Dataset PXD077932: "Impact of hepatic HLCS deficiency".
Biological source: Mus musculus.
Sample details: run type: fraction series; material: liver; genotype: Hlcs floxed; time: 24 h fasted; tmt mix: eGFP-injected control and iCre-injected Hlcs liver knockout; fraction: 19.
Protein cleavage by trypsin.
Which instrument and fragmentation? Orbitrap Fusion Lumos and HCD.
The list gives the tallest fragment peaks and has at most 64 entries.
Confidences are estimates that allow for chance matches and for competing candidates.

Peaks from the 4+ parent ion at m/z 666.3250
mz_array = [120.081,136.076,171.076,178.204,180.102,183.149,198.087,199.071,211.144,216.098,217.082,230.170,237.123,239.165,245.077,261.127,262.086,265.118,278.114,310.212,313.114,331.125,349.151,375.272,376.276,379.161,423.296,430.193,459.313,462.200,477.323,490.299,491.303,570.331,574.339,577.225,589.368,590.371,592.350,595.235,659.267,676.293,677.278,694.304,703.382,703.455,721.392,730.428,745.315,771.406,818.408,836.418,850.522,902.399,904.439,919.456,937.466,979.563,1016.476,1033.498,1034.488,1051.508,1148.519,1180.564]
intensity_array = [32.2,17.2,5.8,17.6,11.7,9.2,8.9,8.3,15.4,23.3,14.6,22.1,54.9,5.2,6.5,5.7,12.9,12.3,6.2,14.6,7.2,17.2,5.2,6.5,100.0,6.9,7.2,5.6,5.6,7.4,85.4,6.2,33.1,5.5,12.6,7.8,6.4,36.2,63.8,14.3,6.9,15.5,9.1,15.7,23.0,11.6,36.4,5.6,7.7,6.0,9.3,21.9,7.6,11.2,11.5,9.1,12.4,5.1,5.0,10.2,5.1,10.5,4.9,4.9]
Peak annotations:
120.08,imm. F
136.08,imm. Y
183.15,int(PL-CO)
198.09,int(NT-H2O)
199.07,int(TD-H2O)
211.14,int(PL)
216.10,int(NT)
217.08,int(TD)
230.17,whole tag
237.12,a2
239.17,y2++
245.08,int(DE)
261.13,int(LM[Oxidation])
262.09,int(M[Oxidation]N)
265.12,b2
278.11,int(YN)
310.21,int(VPL)
313.11,int(NTD-H2O)
331.13,int(NTD)
349.15,int(NSF)
376.28,y1
379.16,b3
423.30,int(PLVL)
430.19,int(NTDV)
459.31,y2-H2O
462.20,b4-H2O
477.32,y2
570.33,int(PLVLM[Oxidation])
574.34,y3-H2O
577.23,b5-H2O
592.35,y3
595.24,b5
676.29,b6-H2O
677.28,b6-NH3
694.30,b6
703.38,y4-H2O
721.39,y4
818.41,y5-H2O
836.42,y5
904.44,b8
919.46,y6-H2O
937.47,y6
1033.50,y7-H2O
1034.49,y7-NH3
1051.51,y7
1180.56,y8-H2O
Candidate sequences:
  TYNTDVPLVLM[Oxidation]NSFNTDEDTK[TMT6plex], probability 0.98
Mods: oxidation on M11 and a TMT 6/10/11-plex tag on K21
Bonds covered: 12 of 20
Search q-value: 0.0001